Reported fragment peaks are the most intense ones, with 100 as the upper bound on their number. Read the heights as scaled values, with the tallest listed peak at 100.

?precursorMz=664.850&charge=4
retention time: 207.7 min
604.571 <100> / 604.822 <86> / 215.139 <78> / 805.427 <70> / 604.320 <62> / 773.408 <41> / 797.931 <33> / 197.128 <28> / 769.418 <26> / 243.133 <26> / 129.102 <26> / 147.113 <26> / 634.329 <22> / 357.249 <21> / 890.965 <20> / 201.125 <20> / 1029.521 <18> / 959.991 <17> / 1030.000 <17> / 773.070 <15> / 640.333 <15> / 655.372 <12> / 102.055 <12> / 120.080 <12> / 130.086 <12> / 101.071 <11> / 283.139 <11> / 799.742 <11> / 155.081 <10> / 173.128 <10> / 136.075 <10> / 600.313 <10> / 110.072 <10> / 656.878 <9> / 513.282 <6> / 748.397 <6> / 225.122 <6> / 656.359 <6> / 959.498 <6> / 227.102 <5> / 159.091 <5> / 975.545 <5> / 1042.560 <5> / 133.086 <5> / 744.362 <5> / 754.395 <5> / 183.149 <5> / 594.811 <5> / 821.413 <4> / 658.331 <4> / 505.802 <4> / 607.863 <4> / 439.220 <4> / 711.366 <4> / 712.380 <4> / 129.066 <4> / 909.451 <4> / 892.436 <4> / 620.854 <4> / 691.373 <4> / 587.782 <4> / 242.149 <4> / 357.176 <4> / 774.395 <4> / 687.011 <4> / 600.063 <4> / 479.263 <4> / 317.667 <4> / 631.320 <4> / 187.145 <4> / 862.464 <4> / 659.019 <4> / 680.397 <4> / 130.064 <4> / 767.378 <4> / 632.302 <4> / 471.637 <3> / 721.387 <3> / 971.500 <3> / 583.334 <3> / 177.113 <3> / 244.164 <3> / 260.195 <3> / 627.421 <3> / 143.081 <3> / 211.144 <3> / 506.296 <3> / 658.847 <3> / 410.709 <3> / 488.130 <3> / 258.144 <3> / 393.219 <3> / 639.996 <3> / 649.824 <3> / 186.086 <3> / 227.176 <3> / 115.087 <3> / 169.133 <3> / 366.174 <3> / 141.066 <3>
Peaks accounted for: 147.113 (y1 +K), 260.195 (y2 +L), 357.249 (y3 +P), 505.802 (y10(2+)), 620.854 (y12(2+) +TE), 769.418 (y15(2+) +PEA), 513.282 (y15(3+)), 797.931 (y16(2+) +G), 890.965 (y17(2+) +W), 959.498 (y18(2+) +H), 639.996 (y18(3+)), 711.366 (y20(3+) +TL), 773.070 (y22(3+) +GQ), 805.427 (y23(3+) +P), 604.320 (y23(4+)), 243.133 (b2 +EL), 1030.000 (b20(2+)), 687.011 (b20(3+)), 767.378 (b22(3+) +LQ), 799.742 (b23(3+) +P), 129.102 (y1-H2O), 130.086 (y1-NH3), 712.380 (y14-NH3(2+)), 225.122 (b2-H2O), 721.387 (b7-H2O), 102.055 (a1), 215.139 (a2), 283.139 (PGQ internal), 634.329 (PGQTLH internal), 101.071 (imm(Q)), 110.072 (imm(H)), 159.091 (imm(W)), 604.571 (y23(4+) M+1), 604.822 (y23(4+) M+2), 773.408 (y22(3+) M+1)
Matches:
1. ELPGQTLHWGPEATEAAGRGLQPLK, confident
Modified residues: none | Chemical formula: C118H186N34O36 | Calculated mass: 2655.3769 Da | Cleavages seen: 13 of 24 | Protein's organism: Homo sapiens | Observed mass: 2655.371 Da

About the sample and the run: Organism of origin: Homo sapiens. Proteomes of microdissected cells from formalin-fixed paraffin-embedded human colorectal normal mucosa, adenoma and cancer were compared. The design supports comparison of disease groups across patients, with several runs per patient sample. Conditions of this sample: material: colorectal tissue, microdissected cells (FFPE); clinical group: adenoma. Proteolytic enzyme: trypsin. Fragmentation used: HCD.